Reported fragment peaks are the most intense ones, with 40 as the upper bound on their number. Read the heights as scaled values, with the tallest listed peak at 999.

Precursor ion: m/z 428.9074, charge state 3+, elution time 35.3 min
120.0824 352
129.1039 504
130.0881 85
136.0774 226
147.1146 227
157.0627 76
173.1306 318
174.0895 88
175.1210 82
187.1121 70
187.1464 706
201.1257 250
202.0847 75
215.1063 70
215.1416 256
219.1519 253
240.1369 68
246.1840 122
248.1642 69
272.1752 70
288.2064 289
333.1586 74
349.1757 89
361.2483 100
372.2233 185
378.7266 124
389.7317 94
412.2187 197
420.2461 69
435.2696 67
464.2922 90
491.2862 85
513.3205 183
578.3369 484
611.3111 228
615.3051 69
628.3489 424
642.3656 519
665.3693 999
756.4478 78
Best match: NSDVIKPQDLR
Assignment confidence: 99%
Other candidates: none
Mods: none | Chemical formula: C54H93N17O19 | Monoisotopic mass: 1283.6834 Da | Precursor error: +13.2 ppm | Explained intensity: 15% | Bond coverage: 6 of 10
Peak annotations:
y5: 628.35
y2: 288.21
y6^2: 378.73
a2: 174.09
y1: 175.12
y6: 756.45
b2: 202.08
y7^2: 435.27

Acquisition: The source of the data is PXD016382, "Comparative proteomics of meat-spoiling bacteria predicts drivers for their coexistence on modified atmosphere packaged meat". Experimental condition: material: bacterial cells; medium: meat simulation medium; time: exponential growth phase. The digestion used trypsin. The measurements used Q Exactive HF-X as the mass spectrometer and HCD for fragmentation.